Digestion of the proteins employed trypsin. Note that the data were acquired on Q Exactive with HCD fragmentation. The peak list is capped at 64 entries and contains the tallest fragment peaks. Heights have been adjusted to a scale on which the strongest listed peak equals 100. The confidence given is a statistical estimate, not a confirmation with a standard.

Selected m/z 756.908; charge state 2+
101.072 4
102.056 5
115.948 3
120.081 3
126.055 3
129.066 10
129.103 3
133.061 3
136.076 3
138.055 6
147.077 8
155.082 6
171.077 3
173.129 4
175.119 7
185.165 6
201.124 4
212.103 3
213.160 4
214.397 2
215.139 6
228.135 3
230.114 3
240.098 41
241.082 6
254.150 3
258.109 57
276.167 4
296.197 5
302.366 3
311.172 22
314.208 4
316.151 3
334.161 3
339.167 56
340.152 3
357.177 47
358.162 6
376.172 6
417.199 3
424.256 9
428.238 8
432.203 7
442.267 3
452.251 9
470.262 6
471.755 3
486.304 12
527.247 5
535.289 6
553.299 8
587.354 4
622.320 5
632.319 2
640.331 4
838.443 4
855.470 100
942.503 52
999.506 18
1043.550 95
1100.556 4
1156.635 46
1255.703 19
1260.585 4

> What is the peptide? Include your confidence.
EQVITSPGNTPITR
Estimated probability: 99%

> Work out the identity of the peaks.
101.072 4 imm. Q
102.056 5 a1
115.948 3 unassigned
120.081 3 unassigned
126.055 3 unassigned
129.066 10 unassigned
129.103 3 unassigned
133.061 3 unassigned
136.076 3 unassigned
138.055 6 unassigned
147.077 8 unassigned
155.082 6 internal PG
171.077 3 unassigned
173.129 4 unassigned
175.119 7 y1
185.165 6 internal VI-CO
201.124 4 unassigned
212.103 3 unassigned
213.160 4 internal VI
214.397 2 unassigned
215.139 6 internal IT
228.135 3 internal QV
230.114 3 a2
240.098 41 b2-H2O
241.082 6 b2-NH3
254.150 3 unassigned
258.109 57 b2
276.167 4 y2
296.197 5 internal VIT-H2O
302.366 3 unassigned
311.172 22 unassigned
314.208 4 internal VIT
316.151 3 unassigned
334.161 3 unassigned
339.167 56 b3-H2O
340.152 3 b3-NH3
357.177 47 b3
358.162 6 unassigned
376.172 6 unassigned
417.199 3 unassigned
424.256 9 unassigned
428.238 8 y8 2+
432.203 7 unassigned
442.267 3 a4
452.251 9 b4-H2O
470.262 6 b4
471.755 3 y9 2+
486.304 12 y4
527.247 5 unassigned
535.289 6 unassigned
553.299 8 b5-H2O
587.354 4 y5
622.320 5 unassigned
632.319 2 unassigned
640.331 4 b6-H2O
838.443 4 y8-NH3
855.470 100 y8
942.503 52 y9
999.506 18 unassigned
1043.550 95 y10
1100.556 4 unassigned
1156.635 46 y11
1255.703 19 y12
1260.585 4 unassigned

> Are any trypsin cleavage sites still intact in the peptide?
The peptide contains none.

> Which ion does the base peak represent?
mz=855.470; ion=y8; description=the last 8 residues (PGNTPITR), charge 1+

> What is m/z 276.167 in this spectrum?
Assignment for m/z 276.167: y2, i.e. the last 2 residues (TR), charge 1+.

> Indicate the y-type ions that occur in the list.
y1, y2, y4, y5, y8, y9, y10, y11 and y12.